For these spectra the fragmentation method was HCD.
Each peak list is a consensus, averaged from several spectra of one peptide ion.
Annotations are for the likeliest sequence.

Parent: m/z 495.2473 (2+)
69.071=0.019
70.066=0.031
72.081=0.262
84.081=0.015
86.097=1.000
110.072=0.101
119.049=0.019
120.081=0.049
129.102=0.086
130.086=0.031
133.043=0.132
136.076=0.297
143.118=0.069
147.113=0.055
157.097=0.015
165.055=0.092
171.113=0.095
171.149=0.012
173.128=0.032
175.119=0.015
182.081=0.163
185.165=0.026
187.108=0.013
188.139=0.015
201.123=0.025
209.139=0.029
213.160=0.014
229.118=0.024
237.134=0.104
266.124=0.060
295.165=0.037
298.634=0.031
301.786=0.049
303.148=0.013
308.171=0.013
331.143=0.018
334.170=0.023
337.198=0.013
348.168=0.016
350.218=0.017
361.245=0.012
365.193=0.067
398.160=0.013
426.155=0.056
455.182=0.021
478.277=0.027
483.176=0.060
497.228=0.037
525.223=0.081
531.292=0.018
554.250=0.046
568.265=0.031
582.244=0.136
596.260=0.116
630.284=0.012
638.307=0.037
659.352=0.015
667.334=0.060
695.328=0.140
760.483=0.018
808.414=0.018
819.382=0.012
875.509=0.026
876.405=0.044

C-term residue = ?
That is tyrosine (Y).

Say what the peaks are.
182.081 is y1, 295.165 is y2, 531.292 is y4, 659.352 is y6, 819.382 is y7, 876.405 is y8, 171.113 is b2, 331.143 is b3, 596.260 is b6, 298.634 is b6²⁺, 695.328 is b7, 348.168 is b7²⁺, 808.414 is b8, 143.118 is a2, 303.148 is a3, 568.265 is a6, 667.334 is a7, 185.165 is int(VI-CO), 209.139 is int(HV-CO), 213.160 is int(VI), 237.134 is int(HV), 266.124 is int(GAH), 308.171 is int(AHV), 350.218 is int(HVI), 365.193 is int(GAHV), 426.155 is int(C[Carbamidomethyl]GAH), 72.081 is imm V, 86.097 is imm L/I, 110.072 is imm H, 133.043 is imm C(cam), 136.076 is imm Y

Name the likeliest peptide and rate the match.
LGC[Carbamidomethyl]GAHVIY
Confidence: 0.99

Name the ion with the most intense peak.
The peak at m/z 86.097 is assigned to imm L/I, which represents the immonium ion of leucine or isoleucine.

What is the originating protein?
tRNA pseudouridine synthase B (truB, P60340), residues 191 to 199.

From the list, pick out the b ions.
b2, b3, b6, b7 and b8.

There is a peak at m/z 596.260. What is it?
m/z 596.260: b6, the first 6 residues (LGCGAH), charge 1+.